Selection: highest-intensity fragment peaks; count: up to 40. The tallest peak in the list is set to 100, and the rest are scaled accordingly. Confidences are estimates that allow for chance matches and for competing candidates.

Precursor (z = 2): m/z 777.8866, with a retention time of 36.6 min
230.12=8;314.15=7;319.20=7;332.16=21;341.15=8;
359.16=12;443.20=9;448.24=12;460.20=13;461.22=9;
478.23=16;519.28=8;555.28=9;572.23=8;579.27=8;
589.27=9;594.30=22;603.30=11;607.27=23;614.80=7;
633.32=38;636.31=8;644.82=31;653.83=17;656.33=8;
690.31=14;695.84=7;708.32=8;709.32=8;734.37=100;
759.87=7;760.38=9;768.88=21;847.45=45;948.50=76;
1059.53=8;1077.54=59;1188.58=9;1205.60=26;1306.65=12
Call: FTTQETITNAETAK (firm)
Modifications: none; Mass error: +0.9 ppm; Bond coverage: 10 of 13; Protein match: Glucose-6-phosphate isomerase (GPI, P06744); Observed mass: 1553.759 Da
Peak assignments:
mz,ion
230.12,TQ internal
319.20,y3
332.16,b3-H2O
341.15,TQE-H2O internal
359.16,TQE internal
448.24,y4
460.20,TTQE internal
478.23,b4
519.28,y5
589.27,b5-H2O
594.30,y11-H2O++
603.30,y11++
607.27,b5
633.32,y6
644.82,y12-H2O++
653.83,y12++
690.31,b6-H2O
695.84,y13-NH3++
708.32,b6
734.37,y7
768.88,precursor-H2O++
847.45,y8
948.50,y9
1059.53,y10-H2O
1077.54,y10
1188.58,y11-NH3
1205.60,y11
1306.65,y12

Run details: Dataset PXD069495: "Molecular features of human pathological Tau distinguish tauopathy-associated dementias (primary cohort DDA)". Sample source (organism): Homo sapiens. Conditions of this sample: material: cerebral cortex; clinical group: Alzheimer disease; extract: sarkosyl-insoluble fraction. The digest was prepared with trypsin. The instrument was timsTOF Pro.